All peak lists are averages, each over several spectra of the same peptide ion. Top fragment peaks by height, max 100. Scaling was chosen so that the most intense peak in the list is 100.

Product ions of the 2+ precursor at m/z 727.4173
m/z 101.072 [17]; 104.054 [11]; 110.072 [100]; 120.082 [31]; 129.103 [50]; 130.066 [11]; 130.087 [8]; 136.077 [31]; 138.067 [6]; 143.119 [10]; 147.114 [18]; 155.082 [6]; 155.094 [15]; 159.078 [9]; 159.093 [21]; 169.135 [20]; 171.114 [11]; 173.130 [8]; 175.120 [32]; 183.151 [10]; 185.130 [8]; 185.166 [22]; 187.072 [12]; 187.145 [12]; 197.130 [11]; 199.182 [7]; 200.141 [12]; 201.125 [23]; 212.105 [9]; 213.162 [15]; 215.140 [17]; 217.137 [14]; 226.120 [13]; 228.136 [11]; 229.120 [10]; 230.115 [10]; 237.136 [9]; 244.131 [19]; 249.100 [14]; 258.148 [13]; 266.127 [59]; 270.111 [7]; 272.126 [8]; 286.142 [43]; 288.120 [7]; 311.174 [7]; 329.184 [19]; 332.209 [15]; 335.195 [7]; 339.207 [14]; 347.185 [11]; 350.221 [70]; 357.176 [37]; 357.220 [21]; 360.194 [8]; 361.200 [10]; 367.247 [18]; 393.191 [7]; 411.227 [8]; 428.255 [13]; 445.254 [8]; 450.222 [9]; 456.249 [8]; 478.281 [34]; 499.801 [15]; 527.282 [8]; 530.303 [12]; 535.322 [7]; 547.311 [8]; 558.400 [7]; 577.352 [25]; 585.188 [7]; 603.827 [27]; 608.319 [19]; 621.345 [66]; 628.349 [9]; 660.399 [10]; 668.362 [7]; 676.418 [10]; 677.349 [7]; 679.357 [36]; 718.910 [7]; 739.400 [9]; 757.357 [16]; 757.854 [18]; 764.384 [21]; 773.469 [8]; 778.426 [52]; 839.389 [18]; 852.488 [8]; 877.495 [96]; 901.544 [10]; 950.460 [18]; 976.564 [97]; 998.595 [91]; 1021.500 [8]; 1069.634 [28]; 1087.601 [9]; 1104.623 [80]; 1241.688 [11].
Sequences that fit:
1) LVHQVVVAYAAGAR - 99%
Modified residues: none
Molecular formula: C66H108N20O17
Calculated monoisotopic mass: 1452.8201 Da
Cleavages seen: 9 of 13
From protein: Large ribosomal subunit protein uL4 (rplD, P60723)
Position in protein: 27-40
Protein's organism: Escherichia coli
Peak identities: 175.120: y1; 445.254: y5; 608.319: y6; 679.357: y7; 778.426: y8; 877.495: y9; 976.564: y10; 1104.623: y11; 1241.688: y12; 621.345: y12++; 213.162: b2; 350.221: b3; 478.281: b4; 577.352: b5; 676.418: b6; 1087.601: y11-NH3; 332.209: b3-H2O; 185.166: a2; 718.910: p-NH3++; 143.119: VA-CO internal; 171.114: VA internal; 200.141: QV-CO internal; 228.136: QV internal; 237.136: VH internal; 266.127: HQ internal; 101.072: imm Q; 110.072: imm H; 136.077: imm Y

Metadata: The sample was taken from Escherichia coli. Ion dissociation was performed by HCD.